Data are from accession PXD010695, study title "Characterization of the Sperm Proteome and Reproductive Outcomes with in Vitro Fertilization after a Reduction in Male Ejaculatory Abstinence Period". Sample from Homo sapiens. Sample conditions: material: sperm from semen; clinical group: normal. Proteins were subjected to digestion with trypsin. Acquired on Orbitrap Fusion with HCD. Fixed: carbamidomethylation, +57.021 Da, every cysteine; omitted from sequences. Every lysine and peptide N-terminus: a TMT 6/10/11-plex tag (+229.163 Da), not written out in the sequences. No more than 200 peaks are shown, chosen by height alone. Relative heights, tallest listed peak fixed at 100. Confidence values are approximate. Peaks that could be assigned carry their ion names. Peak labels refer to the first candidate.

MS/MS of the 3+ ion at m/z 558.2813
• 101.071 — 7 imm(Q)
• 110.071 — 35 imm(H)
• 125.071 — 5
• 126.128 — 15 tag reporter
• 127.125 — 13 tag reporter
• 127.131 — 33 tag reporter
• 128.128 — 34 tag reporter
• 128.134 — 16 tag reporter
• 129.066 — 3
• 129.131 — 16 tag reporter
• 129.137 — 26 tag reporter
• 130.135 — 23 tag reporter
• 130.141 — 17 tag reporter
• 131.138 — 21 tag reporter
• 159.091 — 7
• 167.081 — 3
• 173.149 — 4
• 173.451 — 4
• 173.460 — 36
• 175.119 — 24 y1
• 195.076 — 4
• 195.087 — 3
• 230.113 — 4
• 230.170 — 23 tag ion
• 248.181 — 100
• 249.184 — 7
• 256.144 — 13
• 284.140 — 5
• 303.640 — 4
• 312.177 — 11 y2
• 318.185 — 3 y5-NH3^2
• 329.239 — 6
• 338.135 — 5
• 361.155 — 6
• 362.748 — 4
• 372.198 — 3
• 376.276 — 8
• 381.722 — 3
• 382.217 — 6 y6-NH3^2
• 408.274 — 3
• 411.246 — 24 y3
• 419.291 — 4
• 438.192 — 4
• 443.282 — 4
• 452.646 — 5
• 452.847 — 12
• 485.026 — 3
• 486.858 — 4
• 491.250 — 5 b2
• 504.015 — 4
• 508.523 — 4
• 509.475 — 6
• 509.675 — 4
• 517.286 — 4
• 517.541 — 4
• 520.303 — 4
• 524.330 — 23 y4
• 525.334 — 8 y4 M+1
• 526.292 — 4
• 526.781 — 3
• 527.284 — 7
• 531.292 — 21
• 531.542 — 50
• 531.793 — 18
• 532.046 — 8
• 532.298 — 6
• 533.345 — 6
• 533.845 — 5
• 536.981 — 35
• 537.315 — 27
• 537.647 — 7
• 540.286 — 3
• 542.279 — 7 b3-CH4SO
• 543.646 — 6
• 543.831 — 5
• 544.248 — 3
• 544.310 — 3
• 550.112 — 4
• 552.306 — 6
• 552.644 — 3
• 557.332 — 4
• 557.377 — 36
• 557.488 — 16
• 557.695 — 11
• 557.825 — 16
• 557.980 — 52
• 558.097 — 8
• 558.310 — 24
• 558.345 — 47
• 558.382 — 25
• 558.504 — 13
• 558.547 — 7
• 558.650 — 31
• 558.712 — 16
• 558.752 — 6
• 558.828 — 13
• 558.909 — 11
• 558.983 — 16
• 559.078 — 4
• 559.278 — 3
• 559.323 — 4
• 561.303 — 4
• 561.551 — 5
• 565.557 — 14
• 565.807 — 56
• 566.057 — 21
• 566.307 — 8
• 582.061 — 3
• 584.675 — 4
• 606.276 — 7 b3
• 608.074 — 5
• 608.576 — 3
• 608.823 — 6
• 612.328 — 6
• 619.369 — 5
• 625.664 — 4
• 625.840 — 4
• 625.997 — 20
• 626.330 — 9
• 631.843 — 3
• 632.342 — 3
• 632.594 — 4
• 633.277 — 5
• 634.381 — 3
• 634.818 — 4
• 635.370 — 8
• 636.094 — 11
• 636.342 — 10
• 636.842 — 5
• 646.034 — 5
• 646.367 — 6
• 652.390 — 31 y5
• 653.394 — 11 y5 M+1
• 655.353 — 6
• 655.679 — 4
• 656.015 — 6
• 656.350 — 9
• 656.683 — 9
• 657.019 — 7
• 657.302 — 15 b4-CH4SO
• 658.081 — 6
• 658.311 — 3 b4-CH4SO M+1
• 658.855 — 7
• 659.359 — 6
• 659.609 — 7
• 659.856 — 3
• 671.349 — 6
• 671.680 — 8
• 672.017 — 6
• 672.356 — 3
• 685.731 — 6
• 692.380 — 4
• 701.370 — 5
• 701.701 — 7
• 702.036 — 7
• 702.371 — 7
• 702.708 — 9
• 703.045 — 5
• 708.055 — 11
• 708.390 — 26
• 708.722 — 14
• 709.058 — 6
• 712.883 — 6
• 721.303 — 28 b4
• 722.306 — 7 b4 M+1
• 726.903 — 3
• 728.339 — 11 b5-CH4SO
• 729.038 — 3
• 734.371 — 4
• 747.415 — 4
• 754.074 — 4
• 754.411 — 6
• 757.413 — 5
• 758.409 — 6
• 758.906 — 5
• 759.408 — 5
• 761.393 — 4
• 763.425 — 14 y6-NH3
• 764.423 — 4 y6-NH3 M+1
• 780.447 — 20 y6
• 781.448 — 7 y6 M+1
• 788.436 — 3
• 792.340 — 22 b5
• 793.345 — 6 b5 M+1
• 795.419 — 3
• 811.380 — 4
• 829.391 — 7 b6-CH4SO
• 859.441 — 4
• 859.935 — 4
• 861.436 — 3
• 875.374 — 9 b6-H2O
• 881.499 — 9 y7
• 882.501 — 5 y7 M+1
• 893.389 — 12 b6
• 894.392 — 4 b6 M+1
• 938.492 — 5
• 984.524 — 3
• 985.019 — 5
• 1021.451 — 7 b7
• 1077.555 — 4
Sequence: M[+15.9949]NDDATQQLVHR
Conf.: secure
Monoisotopic mass: 1671.8202 Da
Precursor error: +1.1 ppm
Protein's organism: Homo sapiens
Precursor neutral mass: 1671.822 Da
Residues the ladder does not order: M1-N2